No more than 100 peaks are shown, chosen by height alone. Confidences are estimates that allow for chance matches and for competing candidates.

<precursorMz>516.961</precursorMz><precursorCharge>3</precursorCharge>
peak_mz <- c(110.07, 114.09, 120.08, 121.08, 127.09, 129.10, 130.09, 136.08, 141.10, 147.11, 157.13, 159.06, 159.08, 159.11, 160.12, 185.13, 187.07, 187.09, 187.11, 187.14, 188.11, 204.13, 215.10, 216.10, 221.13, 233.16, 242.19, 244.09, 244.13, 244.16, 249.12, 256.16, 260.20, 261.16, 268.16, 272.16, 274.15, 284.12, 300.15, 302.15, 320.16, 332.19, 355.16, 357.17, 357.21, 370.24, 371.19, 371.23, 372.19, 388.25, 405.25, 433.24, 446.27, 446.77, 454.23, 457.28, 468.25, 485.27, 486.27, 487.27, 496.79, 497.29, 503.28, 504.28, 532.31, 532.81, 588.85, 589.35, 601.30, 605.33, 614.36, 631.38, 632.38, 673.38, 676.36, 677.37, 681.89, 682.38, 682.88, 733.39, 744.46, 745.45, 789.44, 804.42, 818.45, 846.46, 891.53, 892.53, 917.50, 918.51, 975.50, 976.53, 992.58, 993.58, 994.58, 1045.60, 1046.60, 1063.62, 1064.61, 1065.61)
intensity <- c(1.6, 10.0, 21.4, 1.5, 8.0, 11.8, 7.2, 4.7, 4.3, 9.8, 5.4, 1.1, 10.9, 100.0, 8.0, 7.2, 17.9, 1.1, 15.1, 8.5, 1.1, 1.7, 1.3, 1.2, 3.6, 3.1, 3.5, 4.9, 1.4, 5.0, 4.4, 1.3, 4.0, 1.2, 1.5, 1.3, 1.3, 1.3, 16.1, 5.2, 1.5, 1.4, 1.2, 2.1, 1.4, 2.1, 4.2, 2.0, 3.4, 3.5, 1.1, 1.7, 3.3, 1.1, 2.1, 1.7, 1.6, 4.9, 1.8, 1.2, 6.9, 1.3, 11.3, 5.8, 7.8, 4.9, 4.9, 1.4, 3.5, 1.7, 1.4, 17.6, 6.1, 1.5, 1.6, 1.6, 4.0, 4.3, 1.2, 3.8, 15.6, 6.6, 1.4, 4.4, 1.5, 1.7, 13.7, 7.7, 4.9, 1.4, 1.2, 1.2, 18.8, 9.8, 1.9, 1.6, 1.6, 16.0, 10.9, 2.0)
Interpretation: SVDALATFIKDQIK
How sure: 0.99
Bond coverage: 11 of 13
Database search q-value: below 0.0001
Source protein: Thioredoxin domain-containing protein (MEDL_37520, A0A8S3T177)
Position in protein: 127-140
Species: Mytilus edulis
Identified fragments: 159.11 (a2), 120.08 (Imm-F), 992.58 (y8), 187.07 (internal-DA), 631.38 (y5), 300.15 (internal-DAL), 1063.62 (y9), 744.46 (y6), 187.11 (b2), 891.53 (y7), 129.10 (y1-H2O), 503.28 (y4), 159.08 (internal-DA-CO), 1064.61 (y9 iso1), 147.11 (y1), 993.58 (y8 iso1), 160.12 (a2 iso1), 532.31 (y9^2), 892.53 (y7 iso1), 130.09 (y1-NH3), 185.13 (internal-AL), 496.79 (y8^2), 632.38 (y5 iso1), 504.28 (internal-FIKD), 157.13 (internal-AL-CO), 485.27 (y4-H2O), 244.09 (internal-DQ), 588.85 (y10^2), 532.81 (y9^2 iso1), 249.12 (internal-TF), 371.19 (internal-DALA), 260.20 (y2), 681.89 (y12^2), 221.13 (internal-TF-CO), 242.19 (y2-H2O), 388.25 (y3), 446.27 (y7^2), 370.24 (y3-H2O), 357.17 (internal-DQI), 371.23 (y3-NH3), 1065.61 (y9 iso2), 994.58 (y8 iso2), 486.27 (y4-H2O iso1), 1045.60 (y9-H2O), 1046.60 (y9-H2O iso1), 468.25 (b5-H2O), 121.08 (Imm-F iso1), 320.16 (internal-ATF), 244.13 (internal-KD), 357.21 (internal-IKD), 589.35 (y10^2 iso1), 614.36 (y5-NH3), 497.29 (y8^2 iso1), 215.10 (internal-VD), 256.16 (internal-ALA), 284.12 (b3-H2O), 216.10 (internal-DQ-CO), 355.16 (b4-H2O), 188.11 (b2 iso1), 446.77 (y7^2 iso1)

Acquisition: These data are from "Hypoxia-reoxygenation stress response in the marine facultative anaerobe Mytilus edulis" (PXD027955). Sample: Mytilus edulis. Experimental condition: material: digestive gland mitochondria; extract: phosphoprotein enrichment; treatment: normoxic control. Digestion enzyme: trypsin. Spectra were acquired on Q Exactive.